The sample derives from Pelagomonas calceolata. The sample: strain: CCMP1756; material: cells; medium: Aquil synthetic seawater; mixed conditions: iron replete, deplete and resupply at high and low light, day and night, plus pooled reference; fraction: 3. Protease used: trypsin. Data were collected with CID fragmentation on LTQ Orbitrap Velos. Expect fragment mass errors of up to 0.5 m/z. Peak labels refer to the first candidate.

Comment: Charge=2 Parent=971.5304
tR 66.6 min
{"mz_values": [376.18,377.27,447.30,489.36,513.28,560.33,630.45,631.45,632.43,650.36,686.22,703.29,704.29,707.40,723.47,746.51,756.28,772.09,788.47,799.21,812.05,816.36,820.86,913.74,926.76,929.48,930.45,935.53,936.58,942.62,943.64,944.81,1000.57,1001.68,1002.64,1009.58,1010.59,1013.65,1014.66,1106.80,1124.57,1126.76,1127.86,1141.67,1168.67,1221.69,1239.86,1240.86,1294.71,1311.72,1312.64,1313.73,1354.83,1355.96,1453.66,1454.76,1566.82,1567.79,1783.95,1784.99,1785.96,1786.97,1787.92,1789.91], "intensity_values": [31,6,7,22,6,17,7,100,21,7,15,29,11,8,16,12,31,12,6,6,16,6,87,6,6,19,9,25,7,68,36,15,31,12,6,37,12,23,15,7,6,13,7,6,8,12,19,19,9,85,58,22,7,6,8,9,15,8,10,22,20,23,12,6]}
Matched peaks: 376.18 is y1, 489.36 is y2, 560.33 is y3, 631.45 is y4, 746.51 is y5, 942.62 is y7, 1013.65 is y8, 1126.76 is y9, 1239.86 is y10, 1354.83 is y11, 756.28 is y12(2+), 820.86 is y13(2+), 703.29 is b5, 816.36 is b6, 929.48 is b7, 1000.57 is b8, 1311.72 is b11, 1453.66 is b13, 1566.82 is b14, 686.22 is b5-NH3, 799.21 is b6-NH3, 1294.71 is b11-NH3, 788.47 is a6, 1168.67 is a10, 377.27 is y1 M+1, 632.43 is y4 M+1, 704.29 is b5 M+1, 930.45 is b7 M+1, 943.64 is y7 M+1, 1001.68 is b8 M+1, 1014.66 is y8 M+1, 1127.86 is y9 M+1, 1312.64 is b11 M+1, 1355.96 is y11 M+1, 1454.76 is b13 M+1, 1567.79 is b14 M+1
Hits: {"[+42.0106]-MEERDILAPVDAALK[+229.1629]": "99%"}
Elemental formula: C82[13C]4H145N20[15N]O27S; Monoisotopic mass: 1941.0444 Da; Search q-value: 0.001; Protein match: PFU domain-containing protein (PCAL00307_LOCUS19786, A0A7S4A5N3); Position in protein: 1-15; Measured neutral mass: 1941.046 Da; Residues whose order the peaks leave open: M1-E2, P9-V10